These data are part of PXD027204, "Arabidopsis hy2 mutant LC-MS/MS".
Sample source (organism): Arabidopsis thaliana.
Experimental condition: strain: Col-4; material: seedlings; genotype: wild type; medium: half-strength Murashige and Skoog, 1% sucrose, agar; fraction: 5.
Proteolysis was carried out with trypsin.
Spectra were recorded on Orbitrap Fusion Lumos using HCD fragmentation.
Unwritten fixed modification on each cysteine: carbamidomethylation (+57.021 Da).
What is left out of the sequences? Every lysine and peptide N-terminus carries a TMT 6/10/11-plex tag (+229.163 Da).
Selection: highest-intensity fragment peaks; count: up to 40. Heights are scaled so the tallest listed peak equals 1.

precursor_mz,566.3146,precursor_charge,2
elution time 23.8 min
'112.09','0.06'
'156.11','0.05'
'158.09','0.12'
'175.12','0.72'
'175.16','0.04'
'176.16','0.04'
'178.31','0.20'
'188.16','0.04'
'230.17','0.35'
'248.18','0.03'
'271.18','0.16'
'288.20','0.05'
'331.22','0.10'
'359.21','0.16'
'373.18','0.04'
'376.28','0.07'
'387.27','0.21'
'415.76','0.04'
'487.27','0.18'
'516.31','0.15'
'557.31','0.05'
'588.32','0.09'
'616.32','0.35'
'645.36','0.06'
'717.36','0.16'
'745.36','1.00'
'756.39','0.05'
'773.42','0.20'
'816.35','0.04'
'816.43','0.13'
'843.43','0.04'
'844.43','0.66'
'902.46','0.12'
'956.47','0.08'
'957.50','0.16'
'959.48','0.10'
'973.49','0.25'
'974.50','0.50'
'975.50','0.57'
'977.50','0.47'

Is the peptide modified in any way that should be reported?
No reportable modification.

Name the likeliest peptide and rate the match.
EQEEVLR
Reliability: 0.99

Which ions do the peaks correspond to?
| m/z | ion |
|---|---|
| 112.09 | imm. R-NH3 |
| 158.09 | y1-NH3 |
| 175.12 | y1 |
| 230.17 | cleaved tag |
| 271.18 | y2-NH3 |
| 288.20 | y2 |
| 331.22 | a1 |
| 359.21 | b1 |
| 387.27 | y3 |
| 487.27 | b2 |
| 516.31 | y4 |
| 557.31 | precursor-H2O²⁺ |
| 588.32 | a3 |
| 616.32 | b3 |
| 645.36 | y5 |
| 717.36 | a4 |
| 745.36 | b4 |
| 756.39 | y6-NH3 |
| 773.42 | y6 |
| 816.43 | a5 |
| 844.43 | b5 |

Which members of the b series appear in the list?
b1, b2, b3, b4 and b5.